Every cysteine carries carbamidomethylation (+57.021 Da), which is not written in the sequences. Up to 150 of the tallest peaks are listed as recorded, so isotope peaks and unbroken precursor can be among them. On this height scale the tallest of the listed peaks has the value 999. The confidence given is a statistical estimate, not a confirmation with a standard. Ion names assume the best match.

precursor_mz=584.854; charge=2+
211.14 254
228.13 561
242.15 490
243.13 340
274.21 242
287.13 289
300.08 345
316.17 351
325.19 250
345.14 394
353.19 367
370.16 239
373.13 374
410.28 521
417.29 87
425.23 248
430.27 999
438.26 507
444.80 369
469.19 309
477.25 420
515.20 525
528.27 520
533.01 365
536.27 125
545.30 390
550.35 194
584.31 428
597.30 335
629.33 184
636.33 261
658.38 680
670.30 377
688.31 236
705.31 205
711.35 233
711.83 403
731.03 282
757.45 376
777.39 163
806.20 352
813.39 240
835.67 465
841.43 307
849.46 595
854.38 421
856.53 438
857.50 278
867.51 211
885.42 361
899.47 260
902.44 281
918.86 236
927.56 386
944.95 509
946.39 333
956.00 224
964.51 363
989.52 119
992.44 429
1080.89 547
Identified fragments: 430.27 [y4], 545.30 [y5 +D], 658.38 [y6 +L], 757.45 [y7 +V], 856.53 [y8 +V], 927.56 [y9 +A], 242.15 [b3 +GIA], 528.27 [y5-NH3]
Possible peptides:
1) GIAAVVLDALAR [0.99]
Matched intensity: 20%
Backbone bonds with an ion: 6 of 11
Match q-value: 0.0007
Observed mass: 1167.693 Da
Stretches of unproven order: G1-A3, A9-R12

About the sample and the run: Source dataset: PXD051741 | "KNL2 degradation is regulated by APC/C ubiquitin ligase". Sample species: Arabidopsis thaliana. Enzyme used for proteolysis: trypsin. Data acquired on maXis.